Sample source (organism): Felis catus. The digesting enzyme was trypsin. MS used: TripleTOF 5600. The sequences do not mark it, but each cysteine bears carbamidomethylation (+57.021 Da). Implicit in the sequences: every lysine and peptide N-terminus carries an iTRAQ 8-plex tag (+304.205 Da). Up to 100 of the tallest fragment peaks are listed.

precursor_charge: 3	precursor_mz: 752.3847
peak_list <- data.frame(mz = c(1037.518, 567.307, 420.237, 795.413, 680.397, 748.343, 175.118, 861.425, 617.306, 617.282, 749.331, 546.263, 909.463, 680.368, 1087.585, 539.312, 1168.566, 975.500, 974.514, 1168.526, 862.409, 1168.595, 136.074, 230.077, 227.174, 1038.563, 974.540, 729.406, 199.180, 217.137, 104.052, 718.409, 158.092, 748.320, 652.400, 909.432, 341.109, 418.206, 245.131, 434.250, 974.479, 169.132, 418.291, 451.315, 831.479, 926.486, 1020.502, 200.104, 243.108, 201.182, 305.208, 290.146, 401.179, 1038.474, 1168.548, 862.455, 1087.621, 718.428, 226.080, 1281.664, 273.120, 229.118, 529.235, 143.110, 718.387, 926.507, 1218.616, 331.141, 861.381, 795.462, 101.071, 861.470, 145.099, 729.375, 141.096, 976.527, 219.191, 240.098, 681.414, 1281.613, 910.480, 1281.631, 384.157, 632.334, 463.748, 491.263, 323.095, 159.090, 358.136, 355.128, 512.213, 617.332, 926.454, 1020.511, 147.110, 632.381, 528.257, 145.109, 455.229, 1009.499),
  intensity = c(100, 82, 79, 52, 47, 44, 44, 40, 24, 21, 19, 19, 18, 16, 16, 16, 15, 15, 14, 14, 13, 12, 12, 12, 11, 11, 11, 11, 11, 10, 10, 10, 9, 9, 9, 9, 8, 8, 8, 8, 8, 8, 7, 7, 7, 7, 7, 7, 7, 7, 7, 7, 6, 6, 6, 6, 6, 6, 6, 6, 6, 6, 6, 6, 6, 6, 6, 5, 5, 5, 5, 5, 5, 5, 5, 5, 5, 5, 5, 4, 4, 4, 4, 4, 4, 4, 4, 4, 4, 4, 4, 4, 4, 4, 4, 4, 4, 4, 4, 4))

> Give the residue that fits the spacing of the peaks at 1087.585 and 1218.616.
A difference of 131.031 is observed; it matches methionine (M), residue mass 131.040.

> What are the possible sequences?
DFIDNQMLLLMAQQDR
Chance of being right: 99%

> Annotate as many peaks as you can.
m/z 175.118: y1
m/z 290.146: y2
m/z 418.206: y3
m/z 546.263: y4
m/z 617.306: y5
m/z 748.343: y6
m/z 861.425: y7
m/z 974.514: y8
m/z 1087.585: y9
m/z 1218.616: y10
m/z 420.237: b1
m/z 567.307: b2
m/z 680.397: b3
m/z 795.413: b4
m/z 909.463: b5
m/z 1037.518: b6
m/z 1168.566: b7
m/z 1281.631: b8
m/z 158.092: y1-17
m/z 273.120: y2-17
m/z 401.179: y3-17
m/z 528.257: y4-18
m/z 529.235: y4-17
m/z 1020.502: b6-17
m/z 539.312: a2
m/z 652.400: a3
m/z 199.180: internal LL-28
m/z 200.104: internal AQ
m/z 217.137: internal ML-28
m/z 227.174: internal LL
m/z 229.118: internal ID
m/z 230.077: internal DN
m/z 243.108: internal NQ
m/z 245.131: internal ML
m/z 331.141: internal MAQ
m/z 358.136: internal DNQ
m/z 101.071: imm. Q
m/z 104.052: imm. M

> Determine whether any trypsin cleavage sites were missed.
No missed cleavages.

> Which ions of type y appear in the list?
y1, y2, y3, y4, y5, y6, y7, y8, y9 and y10.